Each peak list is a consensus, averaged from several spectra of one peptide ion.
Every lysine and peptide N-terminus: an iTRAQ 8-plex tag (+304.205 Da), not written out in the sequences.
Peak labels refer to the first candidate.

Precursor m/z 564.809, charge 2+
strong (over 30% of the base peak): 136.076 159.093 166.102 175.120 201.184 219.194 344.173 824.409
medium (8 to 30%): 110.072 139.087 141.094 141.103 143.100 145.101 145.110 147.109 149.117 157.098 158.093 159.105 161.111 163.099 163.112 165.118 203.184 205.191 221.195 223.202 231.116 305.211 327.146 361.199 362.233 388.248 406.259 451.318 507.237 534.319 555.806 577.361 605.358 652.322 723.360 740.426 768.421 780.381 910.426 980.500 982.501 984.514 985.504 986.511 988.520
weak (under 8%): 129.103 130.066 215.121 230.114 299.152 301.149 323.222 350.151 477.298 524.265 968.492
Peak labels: 175.12 y1, 361.20 y2, 524.27 y3, 652.32 y5, 723.36 y6, 406.26 b1, 477.30 b2, 534.32 b3, 605.36 b4, 768.42 b5, 158.09 y1-NH3, 344.17 y2-NH3, 507.24 y3-NH3, 577.36 a4, 740.43 a5, 555.81 precursor-H2O^2+, 136.08 immonium Y, 159.09 immonium W, 305.21 whole tag
Sequence: TAGAYWR [very strong, 99%]
Monoisotopic mass: 1127.6030 Da
Bonds covered: 6 of 6
From protein: Threonine--tRNA ligase (thrS, P0A8M3)
Residues: 201-207
Organism: Escherichia coli
Order not shown by the fragments: none

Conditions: The sample material stems from Escherichia coli. Fragmentation: HCD.